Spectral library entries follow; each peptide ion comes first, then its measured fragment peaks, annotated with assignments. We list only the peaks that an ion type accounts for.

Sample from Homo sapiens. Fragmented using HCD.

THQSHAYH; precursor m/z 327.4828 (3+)
[156.077]=1.000 y1
[110.071]=0.844 imm H
[293.799]=0.482 y7^3
[390.176]=0.270 y3
[319.140]=0.237 y2
[239.114]=0.183 b2
[264.121]=0.153 y4^2
[363.153]=0.151 y6-NH3^2
[296.135]=0.135 b5^2
[136.075]=0.116 imm Y
[301.129]=0.092 y2-H2O
[266.124]=0.091 internal-HQ
[225.098]=0.089 internal-SH
[221.103]=0.081 b2-H2O
[362.661]=0.069 y6-H2O^2
[372.165]=0.065 y3-H2O
[353.157]=0.065 internal-HQS
[307.638]=0.063 y5^2
P(correct): 0.99